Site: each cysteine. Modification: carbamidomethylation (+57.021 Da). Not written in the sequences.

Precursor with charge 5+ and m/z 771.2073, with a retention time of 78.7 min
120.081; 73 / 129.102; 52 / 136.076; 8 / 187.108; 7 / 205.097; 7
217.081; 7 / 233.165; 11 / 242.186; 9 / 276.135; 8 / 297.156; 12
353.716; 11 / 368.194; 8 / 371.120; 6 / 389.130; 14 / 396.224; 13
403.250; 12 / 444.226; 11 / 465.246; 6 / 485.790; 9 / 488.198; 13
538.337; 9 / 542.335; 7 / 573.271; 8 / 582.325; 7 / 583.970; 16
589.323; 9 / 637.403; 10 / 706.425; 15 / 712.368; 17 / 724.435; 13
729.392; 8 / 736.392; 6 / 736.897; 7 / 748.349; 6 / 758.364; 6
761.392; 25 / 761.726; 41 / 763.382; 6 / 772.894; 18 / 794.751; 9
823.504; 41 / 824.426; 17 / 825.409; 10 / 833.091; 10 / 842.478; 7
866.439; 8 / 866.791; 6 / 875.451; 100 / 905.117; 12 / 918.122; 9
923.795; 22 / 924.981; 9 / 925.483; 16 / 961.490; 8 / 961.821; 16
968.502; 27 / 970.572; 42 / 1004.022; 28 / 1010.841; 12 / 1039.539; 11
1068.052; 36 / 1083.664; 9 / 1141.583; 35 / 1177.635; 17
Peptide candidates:
* KIPAGAVSVFLGDTDVFGAASVPSMKEPQKPEQPTPR (99%)
Mods: none | Protein: WASH complex subunit 2A (WASHC2A, Q641Q2) | Species: Homo sapiens | Observed mass: 3851.000 Da
Annotated peaks: [(824.426, "y7"), (1177.635, "y10"), (589.323, "y10++"), (875.451, "y15++"), (583.970, "y15+++"), (924.981, "y16++"), (968.502, "y17++"), (1004.022, "y18++"), (1039.539, "y19++"), (1068.052, "y20++"), (712.368, "y20+++"), (1141.583, "y21++"), (761.392, "y21+++"), (866.439, "y24+++"), (923.795, "y26+++"), (961.490, "y27+++"), (242.186, "b2"), (538.337, "b6"), (637.403, "b7"), (724.435, "b8"), (823.504, "b9"), (970.572, "b10"), (485.790, "b10++"), (1083.664, "b11"), (542.335, "b11++"), (736.392, "b15++"), (706.425, "b8-H2O"), (353.716, "b8-H2O++"), (403.250, "b9-H2O++"), (187.108, "VS internal"), (205.097, "FG internal"), (217.081, "DT internal"), (276.135, "FGA internal"), (297.156, "PAGA internal"), (389.130, "GDTD internal"), (396.224, "PAGAV internal"), (444.226, "PSMK internal"), (573.271, "PSMKE internal"), (120.081, "immonium F"), (736.897, "b15++ M+1"), (761.726, "y21+++ M+1"), (925.483, "y16++ M+1"), (961.821, "y27+++ M+1")]

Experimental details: Sample organism: Homo sapiens. Sample details: extract: whole proteome; method: triplex SILAC (light/medium/heavy), basic reversed-phase fractionation, Q Exactive; silac mix: light DMSO, medium lenalidomide 1 uM, heavy lenalidomide 10 uM; fraction: 02. Cleaved with trypsin. Frag. method: HCD.